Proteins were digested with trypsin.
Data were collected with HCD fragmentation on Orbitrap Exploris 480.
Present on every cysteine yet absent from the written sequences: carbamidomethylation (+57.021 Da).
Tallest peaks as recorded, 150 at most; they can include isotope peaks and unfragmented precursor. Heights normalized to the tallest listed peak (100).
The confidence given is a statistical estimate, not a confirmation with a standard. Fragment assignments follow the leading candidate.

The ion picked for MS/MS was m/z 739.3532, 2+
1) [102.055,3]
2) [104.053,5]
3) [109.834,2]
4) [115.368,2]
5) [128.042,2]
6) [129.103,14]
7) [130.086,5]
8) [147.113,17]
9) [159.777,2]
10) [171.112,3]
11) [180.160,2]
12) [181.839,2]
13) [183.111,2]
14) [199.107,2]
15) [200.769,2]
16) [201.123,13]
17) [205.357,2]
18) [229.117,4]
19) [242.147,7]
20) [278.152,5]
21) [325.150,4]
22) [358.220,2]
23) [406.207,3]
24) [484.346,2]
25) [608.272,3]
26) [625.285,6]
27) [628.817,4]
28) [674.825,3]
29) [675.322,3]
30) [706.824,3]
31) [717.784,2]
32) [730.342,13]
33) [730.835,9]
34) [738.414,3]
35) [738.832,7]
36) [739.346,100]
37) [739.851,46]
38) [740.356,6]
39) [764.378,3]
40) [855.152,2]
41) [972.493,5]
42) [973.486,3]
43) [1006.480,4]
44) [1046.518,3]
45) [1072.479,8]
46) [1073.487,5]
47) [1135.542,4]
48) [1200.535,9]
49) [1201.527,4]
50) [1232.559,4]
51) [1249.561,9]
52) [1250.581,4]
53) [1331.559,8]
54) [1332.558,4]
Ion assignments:
147.113	y1
278.152	y2
406.207	y3
608.272	y5
764.378	y6
1006.480	y8
1135.542	y9
1249.561	y10
625.285	y10^2+
674.825	y11^2+
229.117	b2
1072.479	b9
1200.535	b10
1331.559	b11
129.103	y1-H2O
130.086	y1-NH3
1232.559	y10-NH3
325.150	b3-H2O
102.055	a1
201.123	a2
730.342	p-H2O^2+
739.346	p^2+
104.053	imm M
675.322	y11^2+ isotope
739.851	p^2+ isotope
740.356	p^2+ 2nd isotope
1073.487	b9 isotope
1332.558	b11 isotope
Peptide call: EVNEELRSDQMK
Est. probability: 99%
Could also be: none in contention
Modifications: none; Formula: C59H100N18O24S; Backbone bonds with an ion: 9 of 11; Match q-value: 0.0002; Measured neutral mass: 1476.692 Da